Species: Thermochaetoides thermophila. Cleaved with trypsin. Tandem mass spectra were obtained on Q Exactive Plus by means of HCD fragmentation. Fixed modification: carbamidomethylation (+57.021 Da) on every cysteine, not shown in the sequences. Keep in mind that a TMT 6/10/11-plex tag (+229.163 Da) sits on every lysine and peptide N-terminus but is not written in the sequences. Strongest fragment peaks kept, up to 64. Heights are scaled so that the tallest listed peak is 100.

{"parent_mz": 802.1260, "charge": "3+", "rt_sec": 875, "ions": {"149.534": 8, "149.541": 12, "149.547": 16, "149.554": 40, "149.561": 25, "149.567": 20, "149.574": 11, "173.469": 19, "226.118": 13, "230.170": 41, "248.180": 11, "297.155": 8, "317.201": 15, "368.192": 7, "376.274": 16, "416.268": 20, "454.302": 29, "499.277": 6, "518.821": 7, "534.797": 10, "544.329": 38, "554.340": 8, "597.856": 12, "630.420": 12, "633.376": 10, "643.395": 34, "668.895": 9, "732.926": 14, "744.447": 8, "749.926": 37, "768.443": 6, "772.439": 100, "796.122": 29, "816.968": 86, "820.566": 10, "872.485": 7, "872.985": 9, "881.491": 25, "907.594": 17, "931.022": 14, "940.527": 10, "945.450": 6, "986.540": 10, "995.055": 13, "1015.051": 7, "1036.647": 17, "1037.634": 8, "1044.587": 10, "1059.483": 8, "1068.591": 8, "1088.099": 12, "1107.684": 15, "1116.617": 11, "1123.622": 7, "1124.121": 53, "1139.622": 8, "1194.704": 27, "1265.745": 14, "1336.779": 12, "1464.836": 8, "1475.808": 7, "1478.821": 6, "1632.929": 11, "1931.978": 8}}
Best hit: SVQVEPAGAAASAESSKK
Estimated confidence: 0.99
Elemental formula: C95[13C]12H181N24[15N]3O34
Source protein: Putative ras guanyl-nucleotide exchange factor (CTHT_0002130, G0RZ91)
Organism: Chaetomium thermophilum
Precursor neutral mass: 2403.356 Da
Residues whose order the peaks leave open: G8-A9, S16-K17
Peak assignments:
772.44: b5
816.97: y13++
230.17: tag ion
544.33: b3
643.40: b4
796.12: parent-H2O+++
454.30: y4++
1194.70: y7
881.49: y14++
416.27: b2
907.59: y4
1036.65: y5
376.27: y1
1107.68: y6
317.20: b1
931.02: y15++
1265.75: y8
732.93: y11++
995.06: y16++
226.12: PAG internal
597.86: y7++
1336.78: y9
1632.93: y13
986.54: y16-NH3++
1044.59: y17++
940.53: b7
820.57: y3
633.38: y8++
872.99: y14-NH3++
668.90: y9++
1068.59: b9
554.34: y6++
744.45: a5
297.16: PAGA internal
1464.84: y11
1139.62: b10
518.82: y5++
1015.05: b17++
368.19: PAGAA internal
872.49: y14-H2O++
768.44: y12++